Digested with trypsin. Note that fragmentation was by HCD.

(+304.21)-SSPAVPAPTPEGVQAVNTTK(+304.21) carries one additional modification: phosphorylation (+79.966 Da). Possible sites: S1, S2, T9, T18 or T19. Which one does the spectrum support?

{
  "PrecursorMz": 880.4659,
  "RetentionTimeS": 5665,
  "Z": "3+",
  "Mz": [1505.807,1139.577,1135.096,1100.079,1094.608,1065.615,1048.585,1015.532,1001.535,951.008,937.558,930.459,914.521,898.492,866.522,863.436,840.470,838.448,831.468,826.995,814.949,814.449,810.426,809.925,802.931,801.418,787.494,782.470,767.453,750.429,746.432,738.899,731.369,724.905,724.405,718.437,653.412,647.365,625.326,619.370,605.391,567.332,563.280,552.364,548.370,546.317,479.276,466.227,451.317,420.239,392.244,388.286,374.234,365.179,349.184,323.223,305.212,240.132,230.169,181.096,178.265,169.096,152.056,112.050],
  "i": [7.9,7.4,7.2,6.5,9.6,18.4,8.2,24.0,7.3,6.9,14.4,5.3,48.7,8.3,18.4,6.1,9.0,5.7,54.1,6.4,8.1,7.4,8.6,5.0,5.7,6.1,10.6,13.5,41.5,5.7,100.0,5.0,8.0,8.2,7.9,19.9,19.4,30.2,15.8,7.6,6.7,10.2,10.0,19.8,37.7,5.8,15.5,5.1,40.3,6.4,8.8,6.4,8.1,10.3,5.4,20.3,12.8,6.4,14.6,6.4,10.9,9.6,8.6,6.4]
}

Site assignment: T9 ((+304.21)-SSPAVPAPT(+79.97)PEGVQAVNTTK(+304.21)). Placement on T9 fits b4 at 647.365, b5 at 746.432 and b7 at 914.521; placement on S2 does not. b4 at 647.365, b5 at 746.432 and b7 at 914.521: consistent with T9, not with S1. On the basis of y3 at 653.412, y4 at 767.453 and y5 at 866.522, the site that fits is T9, not T18.

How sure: 99%
Annotation: y1 451.32; y2 552.36; y3 653.41; y4 767.45; y5 866.52; y6 937.56; y7 1065.62; y11++ 724.41; y13++ 863.44; b1 392.24; b2 479.28; b4 647.37; b5 746.43; b7 914.52; y4-NH3 750.43; y7-NH3 1048.59; y13-H3PO4++ 814.45; y15-H3PO4++ 898.49; b9-H3PO4 1094.61; a4 619.37; a5 718.44; internal PA 169.10; cleaved tag 305.21; y11++ isotope 724.91; y13-H3PO4++ isotope 814.95